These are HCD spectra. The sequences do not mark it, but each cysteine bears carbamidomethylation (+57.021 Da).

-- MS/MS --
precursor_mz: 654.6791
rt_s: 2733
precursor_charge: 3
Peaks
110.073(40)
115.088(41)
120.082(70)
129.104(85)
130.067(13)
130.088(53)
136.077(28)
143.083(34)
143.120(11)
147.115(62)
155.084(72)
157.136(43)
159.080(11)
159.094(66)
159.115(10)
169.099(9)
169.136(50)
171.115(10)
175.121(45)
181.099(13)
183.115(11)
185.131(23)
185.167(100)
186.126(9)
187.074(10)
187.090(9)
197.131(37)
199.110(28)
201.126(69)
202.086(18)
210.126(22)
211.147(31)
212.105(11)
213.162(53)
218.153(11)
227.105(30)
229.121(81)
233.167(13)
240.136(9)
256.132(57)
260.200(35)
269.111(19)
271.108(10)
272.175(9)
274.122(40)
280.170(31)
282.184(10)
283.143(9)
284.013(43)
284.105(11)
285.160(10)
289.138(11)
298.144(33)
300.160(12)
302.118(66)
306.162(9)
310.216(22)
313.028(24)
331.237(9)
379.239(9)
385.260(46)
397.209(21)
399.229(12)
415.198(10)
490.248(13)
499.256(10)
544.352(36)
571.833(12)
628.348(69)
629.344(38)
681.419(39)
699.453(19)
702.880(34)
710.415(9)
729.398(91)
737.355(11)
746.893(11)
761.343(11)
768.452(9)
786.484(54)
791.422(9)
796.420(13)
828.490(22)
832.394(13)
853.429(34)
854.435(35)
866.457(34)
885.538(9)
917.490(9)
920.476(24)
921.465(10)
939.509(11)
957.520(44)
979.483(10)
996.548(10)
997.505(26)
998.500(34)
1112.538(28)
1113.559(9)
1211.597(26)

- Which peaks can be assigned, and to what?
  175.12: y1 +R
385.26: y3 +PL
628.35: y6 +GGE
729.40: y7 +T
866.46: y8 +H
997.51: y9 +M
499.26: y9++
1112.54: y10 +D
1211.60: y11 +V
155.08: b2 +PG
256.13: b3 +T
306.16: y6-NH3++
979.48: y9-H2O
490.25: y9-H2O++
746.89: y14-H2O++
796.42: y15-H2O++
310.22: internal-PVL
110.07: immonium H

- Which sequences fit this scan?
  PGTPVLSVVDMHTGGEPLR
Certainty: confident
Not ruled out: none in contention

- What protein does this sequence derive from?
  Trans-3-hydroxy-L-proline dehydratase (L3HYPDH, Q96EM0), residues 15 to 33.

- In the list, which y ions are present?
  y1, y3, y6, y7, y8, y9, y10 and y11.